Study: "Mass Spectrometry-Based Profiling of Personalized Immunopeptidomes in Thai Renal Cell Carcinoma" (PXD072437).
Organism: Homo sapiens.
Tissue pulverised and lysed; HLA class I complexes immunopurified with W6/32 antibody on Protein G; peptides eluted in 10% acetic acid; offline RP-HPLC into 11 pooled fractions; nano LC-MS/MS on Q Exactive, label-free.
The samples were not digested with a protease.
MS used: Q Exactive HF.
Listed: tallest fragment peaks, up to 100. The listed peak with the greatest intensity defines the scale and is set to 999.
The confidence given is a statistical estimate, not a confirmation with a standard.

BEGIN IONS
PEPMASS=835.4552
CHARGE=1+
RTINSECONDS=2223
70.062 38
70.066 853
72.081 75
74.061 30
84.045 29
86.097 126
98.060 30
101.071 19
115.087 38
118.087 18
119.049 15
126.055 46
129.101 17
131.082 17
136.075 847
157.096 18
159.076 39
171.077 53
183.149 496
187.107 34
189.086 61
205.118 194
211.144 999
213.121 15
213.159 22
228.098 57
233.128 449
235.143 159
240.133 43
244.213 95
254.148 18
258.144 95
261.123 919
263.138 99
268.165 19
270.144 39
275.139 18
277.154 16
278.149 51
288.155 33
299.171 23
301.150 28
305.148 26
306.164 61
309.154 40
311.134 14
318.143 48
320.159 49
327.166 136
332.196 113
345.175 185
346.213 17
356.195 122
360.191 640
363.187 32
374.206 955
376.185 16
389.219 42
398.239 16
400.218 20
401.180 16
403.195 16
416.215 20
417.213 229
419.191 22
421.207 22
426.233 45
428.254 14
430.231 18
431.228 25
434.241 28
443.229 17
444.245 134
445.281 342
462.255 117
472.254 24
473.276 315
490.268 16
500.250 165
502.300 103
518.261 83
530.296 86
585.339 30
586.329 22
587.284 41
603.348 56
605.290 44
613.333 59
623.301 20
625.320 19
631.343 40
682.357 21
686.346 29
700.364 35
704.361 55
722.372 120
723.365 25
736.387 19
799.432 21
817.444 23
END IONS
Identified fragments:
118.087  y1 +V
205.118  y2 +S
306.164  y3 +T
363.187  y4 +G
462.255  y5 +V
625.320  y6 +Y
722.372  y7 +P
211.144  b2 +LP
374.206  b3 +Y
473.276  b4 +V
530.296  b5 +G
631.343  b6 +T
187.107  y2-H2O
288.155  y3-H2O
345.175  y4-H2O
444.245  y5-H2O
704.361  y7-H2O
613.333  b6-H2O
700.364  b7-H2O
183.149  a2
346.213  a3
445.281  a4
502.300  a5
603.348  a6
817.444  p-H2O
129.101  internal-VG-CO
131.082  internal-GT-CO
157.096  internal-VG
159.076  internal-GT
171.077  internal-TS-H2O
189.086  internal-TS
233.128  internal-PY-CO
235.143  internal-YV-CO
240.133  internal-VGT-H2O
258.144  internal-VGT
261.123  internal-PY
263.138  internal-YV
320.159  internal-YVG
360.191  internal-PYV
417.213  internal-PYVG
421.207  internal-YVGT
518.261  internal-PYVGT
605.290  internal-PYVGTS
70.066  imm. P
72.081  imm. V
74.061  imm. T
86.097  imm. L/I
136.075  imm. Y
Top hit: LPYVGTSV [0.99]
Mods: none
Monoisotopic mass: 834.4487 Da
Precursor error: -1.0 ppm
Intensity explained: 84%
Bonds covered: 7 of 7
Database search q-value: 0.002
Taxon: Homo sapiens
Neutral mass: 834.448 Da
Order not shown by the fragments: none